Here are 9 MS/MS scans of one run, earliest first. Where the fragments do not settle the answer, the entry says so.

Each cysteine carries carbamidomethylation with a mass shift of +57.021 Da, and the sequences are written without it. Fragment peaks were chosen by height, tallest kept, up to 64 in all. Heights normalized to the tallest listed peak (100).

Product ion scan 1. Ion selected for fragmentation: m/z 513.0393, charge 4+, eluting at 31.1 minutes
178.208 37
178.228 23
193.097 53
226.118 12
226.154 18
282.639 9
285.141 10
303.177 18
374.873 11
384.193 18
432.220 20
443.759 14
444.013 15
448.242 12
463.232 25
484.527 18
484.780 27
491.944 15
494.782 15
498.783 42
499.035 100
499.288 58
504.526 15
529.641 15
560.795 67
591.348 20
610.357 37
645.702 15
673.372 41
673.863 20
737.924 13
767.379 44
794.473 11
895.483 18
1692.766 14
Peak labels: 303.177 = y2 +QR; 432.220 = y3 +E; 285.141 = y4^2+ +H; 767.379 = y6 +PT; 384.193 = y6^2+; 895.483 = y7 +K; 448.242 = y7^2+; 560.795 = y9^2+ +PQ; 673.372 = y11^2+ +PK; 491.944 = y12^3+ +K; 529.641 = y13^3+ +I; 610.357 = y14^3+ +K[+114.0429]; 498.783 = y15^4+ +Y; 463.232 = b3 +GYK[+114.0429]; 193.097 = a2; 226.118 = internal PQ; 226.154 = internal KP
Leading candidate: GYK[+114.0429]IKPKPQKPTHEQR [fairly high] or GYKIK[+114.0429]PKPQKPTHEQR [very low]
The site of the modification is ambiguous.
Modifications: a diglycine remnant of ubiquitin on K3; Formula: C91H149N29O25; Monoisotopic mass: 2048.1279 Da; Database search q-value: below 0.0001; Protein match: Insulin receptor substrate 4 (IRS4, O14654); Protein's organism: Homo sapiens

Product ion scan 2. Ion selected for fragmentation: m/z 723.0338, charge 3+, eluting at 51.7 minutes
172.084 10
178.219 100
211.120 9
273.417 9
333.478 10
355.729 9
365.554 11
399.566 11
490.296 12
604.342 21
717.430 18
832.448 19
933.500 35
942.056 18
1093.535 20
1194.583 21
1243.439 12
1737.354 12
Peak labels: 490.296 = y4; 604.342 = y5 +N; 717.430 = y6 +I; 832.448 = y7 +D; 933.500 = y8 +T; 1093.535 = y9 +C; 1194.583 = y10 +T
Leading candidate: LKTEK[+114.0429]QMTCTDINTLTR [low] or LK[+114.0429]TEKQMTCTDINTLTR [low]
The site of the modification is ambiguous.
Protein match: Outer dense fiber protein 2 (ODF2, Q5BJF6); Protein's organism: Homo sapiens

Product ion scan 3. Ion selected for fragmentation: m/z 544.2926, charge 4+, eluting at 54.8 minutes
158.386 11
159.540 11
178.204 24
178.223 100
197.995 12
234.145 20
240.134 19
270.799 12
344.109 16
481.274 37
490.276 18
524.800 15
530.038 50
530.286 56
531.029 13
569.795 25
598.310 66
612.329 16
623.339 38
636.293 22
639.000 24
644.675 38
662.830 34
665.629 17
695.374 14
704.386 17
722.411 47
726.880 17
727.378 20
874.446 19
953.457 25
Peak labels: 234.145 = y2 +SK; 623.339 = y5 +ELF; 722.411 = y6 +V; 490.276 = y8^2+ +EK; 612.329 = y16^3+; 644.675 = y17^3+ +P; 598.310 = b10^2+; 662.830 = b11^2+ +E; 726.880 = b12^2+ +K; 481.274 = y8-H2O^2+; 727.378 = b12^2+ 13C
Leading candidate: K[+114.0429]PSASERLPDEKVELFSK [medium] or KPSASERLPDEK[+114.0429]VELFSK [very low]
The site of the modification is ambiguous.
Protein match: Pericentriolar material 1 protein (PCM1, Q15154); Protein's organism: Homo sapiens

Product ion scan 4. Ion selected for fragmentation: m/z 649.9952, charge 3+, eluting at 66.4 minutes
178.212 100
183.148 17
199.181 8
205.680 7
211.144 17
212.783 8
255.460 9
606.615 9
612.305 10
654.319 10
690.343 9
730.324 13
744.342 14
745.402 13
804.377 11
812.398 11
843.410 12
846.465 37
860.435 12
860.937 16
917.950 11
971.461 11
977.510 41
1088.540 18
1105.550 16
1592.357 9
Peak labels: 846.465 = y6; 977.510 = y7 +M; 1105.550 = y8 +Q; 917.950 = y14^2+; 211.144 = b2 +LP; 744.342 = b6; 843.410 = b7 +V; 971.461 = b8 +Q; 1088.540 = y8-NH3; 183.148 = a2; 730.324 = internal PLMECV
Leading candidate: LPLMECVQMTK[+114.0429]EVQK [fairly high]
Modifications: a diglycine remnant of ubiquitin on K11; Formula: C82H142N22O26S3; Monoisotopic mass: 1946.9628 Da; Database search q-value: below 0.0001; Protein match: ATP-dependent 6-phosphofructokinase, liver type (PFKL, P17858); Protein's organism: Homo sapiens

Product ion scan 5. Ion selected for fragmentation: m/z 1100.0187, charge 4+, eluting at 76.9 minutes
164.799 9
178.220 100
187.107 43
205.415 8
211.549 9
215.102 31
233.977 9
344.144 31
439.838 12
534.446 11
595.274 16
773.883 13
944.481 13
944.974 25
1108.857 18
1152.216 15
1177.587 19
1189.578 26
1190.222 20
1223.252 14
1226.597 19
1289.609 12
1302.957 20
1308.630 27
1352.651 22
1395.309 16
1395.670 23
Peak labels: 595.274 = y5; 1177.587 = y10; 215.102 = b2 +DV; 344.144 = b3 +E; 1308.630 = b22-NH3^2+; 187.107 = a2
Leading candidate: DVEMGNSVIEENEMKK[+114.0429]PYQLIAQDNETEKPIDSETKM [very low] or DVEMGNSVIEENEMK[+114.0429]KPYQLIAQDNETEKPIDSETKM [very low] or DVEMGNSVIEENEMKKPYQLIAQDNETEK[+114.0429]PIDSETKM [very low] or DVEMGNSVIEENEMKKPYQLIAQDNETEKPIDSETK[+114.0429]M [very low]
The site of the modification is ambiguous.

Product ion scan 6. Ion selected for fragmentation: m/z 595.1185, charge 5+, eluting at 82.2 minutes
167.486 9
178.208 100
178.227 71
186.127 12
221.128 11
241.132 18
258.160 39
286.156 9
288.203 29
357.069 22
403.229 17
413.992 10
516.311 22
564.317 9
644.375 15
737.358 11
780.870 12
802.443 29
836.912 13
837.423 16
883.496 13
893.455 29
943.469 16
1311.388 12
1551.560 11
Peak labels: 288.203 = y2 +LR; 403.229 = y3 +D; 516.311 = y4 +I; 644.375 = y5 +Q; 802.443 = y7 +GT; 286.156 = b2 +WV; 883.496 = y8-H2O; 258.160 = a2
Leading candidate: WVPEITHHCPK[+114.0429]TPFLLVGTQIDLR [fairly high]
Modifications: a diglycine remnant of ubiquitin on K11; Formula: C136H211N37O36S; Monoisotopic mass: 2970.5538 Da; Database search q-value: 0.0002; Protein match: Cell division control protein 42 homolog (CDC42, P60953); Protein's organism: Homo sapiens

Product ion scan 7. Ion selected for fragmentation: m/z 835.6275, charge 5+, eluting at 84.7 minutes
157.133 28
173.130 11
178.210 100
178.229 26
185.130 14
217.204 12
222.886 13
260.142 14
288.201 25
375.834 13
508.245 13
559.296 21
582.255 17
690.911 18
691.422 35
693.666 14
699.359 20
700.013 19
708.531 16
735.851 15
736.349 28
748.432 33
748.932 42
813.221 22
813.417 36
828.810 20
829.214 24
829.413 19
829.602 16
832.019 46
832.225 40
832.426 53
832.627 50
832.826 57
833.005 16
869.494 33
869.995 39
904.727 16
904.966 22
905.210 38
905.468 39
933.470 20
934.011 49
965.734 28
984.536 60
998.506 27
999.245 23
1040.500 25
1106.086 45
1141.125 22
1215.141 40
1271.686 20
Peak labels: 288.201 = y2 +LR; 690.911 = y11^2+; 748.432 = y12^2+ +D; 869.494 = y13^2+ +K[+114.0429]; 934.011 = y14^2+ +E; 984.536 = y15^2+ +T; 1141.125 = y18^2+ +ANQ; 185.130 = b2 +AI; 559.296 = b5 +MKD; 693.666 = b18^3+; 736.349 = b19^3+ +Q; 157.133 = a2; 832.019 = precursor-H2O^5+; 832.225 = precursor-NH3^5+; 748.932 = y12^2+ 13C; 832.426 = precursor-NH3^5+ 13C; 832.627 = precursor-NH3^5+ 13C2; 832.826 = precursor-NH3^5+ 13C3; 869.995 = y13^2+ 13C
Leading candidate: AIMKDPDDHTVCHLLFANQTEK[+114.0429]DILLRPELEELR [fairly high]
Modifications: a diglycine remnant of ubiquitin on K22; Formula: C181H293N51O58S2; Monoisotopic mass: 4173.0987 Da; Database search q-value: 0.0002; Protein match: NADH-cytochrome b5 reductase 3 (CYB5R3, P00387); Protein's organism: Homo sapiens

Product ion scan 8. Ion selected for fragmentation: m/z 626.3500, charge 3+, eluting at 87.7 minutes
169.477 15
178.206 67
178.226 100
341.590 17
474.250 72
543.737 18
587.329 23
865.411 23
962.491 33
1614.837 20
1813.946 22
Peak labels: 474.250 = y4; 587.329 = y5 +L; 865.411 = y7 +DY; 962.491 = y8 +P
Leading candidate: LFK[+114.0429]VLLSPDYLPAMR [fairly high]
Modifications: a diglycine remnant of ubiquitin on K3; Formula: C88H141N21O22S; Monoisotopic mass: 1876.0281 Da; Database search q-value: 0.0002; Protein match: E3 ubiquitin-protein ligase HUWE1 (HUWE1, Q7Z6Z7); Protein's organism: Homo sapiens

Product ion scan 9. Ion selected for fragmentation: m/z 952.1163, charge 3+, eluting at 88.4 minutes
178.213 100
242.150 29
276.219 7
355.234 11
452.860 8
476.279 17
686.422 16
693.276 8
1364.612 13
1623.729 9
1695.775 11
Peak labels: 476.279 = y3 +SK[+114.0429]K; 686.422 = y5 +PI; 1364.612 = y10; 1623.729 = y12 +MQ; 242.150 = b2 +LQ; 355.234 = b3 +L
Leading candidate: LQLLDGEYEVAMQEMEECPISK[+114.0429]K [fairly high]
Modifications: a diglycine remnant of ubiquitin on K22; Formula: C121H196N30O43S3; Monoisotopic mass: 2853.3235 Da; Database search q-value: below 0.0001; Protein match: Polycomb protein SUZ12 (SUZ12, Q15022); Protein's organism: Homo sapiens

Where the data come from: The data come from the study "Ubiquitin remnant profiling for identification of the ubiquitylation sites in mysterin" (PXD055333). Sampled organism(s): Homo sapiens. Recorded for this sample: strain: HEK293T; material: cells; genotype: mysterin ATPase mutant (K2426A/K2775A) overexpression; extract: K-ε-GG ubiquitin remnant peptide enrichment. Proteins were digested with trypsin. Spectra were acquired by HCD fragmentation; the instrument was Orbitrap Fusion Lumos.